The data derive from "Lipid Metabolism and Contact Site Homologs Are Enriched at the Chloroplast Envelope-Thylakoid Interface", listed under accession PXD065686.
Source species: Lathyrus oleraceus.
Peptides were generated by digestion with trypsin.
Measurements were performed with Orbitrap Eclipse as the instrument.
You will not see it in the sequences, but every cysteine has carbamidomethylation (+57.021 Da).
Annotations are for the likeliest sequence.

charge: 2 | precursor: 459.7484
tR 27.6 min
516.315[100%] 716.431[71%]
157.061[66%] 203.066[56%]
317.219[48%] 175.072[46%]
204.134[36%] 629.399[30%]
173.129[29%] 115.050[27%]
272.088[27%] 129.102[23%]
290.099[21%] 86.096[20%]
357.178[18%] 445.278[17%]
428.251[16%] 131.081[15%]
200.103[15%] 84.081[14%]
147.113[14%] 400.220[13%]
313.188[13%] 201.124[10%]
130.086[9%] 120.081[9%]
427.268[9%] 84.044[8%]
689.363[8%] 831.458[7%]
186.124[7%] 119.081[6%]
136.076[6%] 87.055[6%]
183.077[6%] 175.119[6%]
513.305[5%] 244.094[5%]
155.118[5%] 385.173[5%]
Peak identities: 84.044 (Q-NH3 immonium), 84.081 (K-NH3 immonium), 86.096 (L/I immonium), 129.102 (y1-H2O), 130.086 (y1-NH3), 147.113 (y1), 173.129 (int. SL-CO), 175.072 (a2), 186.124 (y2-H2O), 200.103 (int. AQ), 201.124 (int. SL), 203.066 (b2), 204.134 (y2), 272.088 (b3-H2O), 290.099 (b3), 313.188 (int. LAQ), 317.219 (y3), 385.173 (b4-H2O), 400.220 (int. SLAQ), 427.268 (y4-H2O), 428.251 (y4-NH3), 445.278 (y4), 516.315 (y5), 629.399 (y6), 716.431 (y7), 831.458 (y8)
Likeliest peptide: SN[Deamidated]SLAQLGK
ID confidence: 0.99
Competing matches: nothing close
Mods: deamidation on N2; Chemical formula: C38H67N11O15; Theoretical neutral mass: 917.4818 Da; Intensity explained: 78%; Cleavages seen: 8 of 8; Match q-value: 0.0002; Precursor neutral mass: 917.482 Da; Stretches of unproven order: none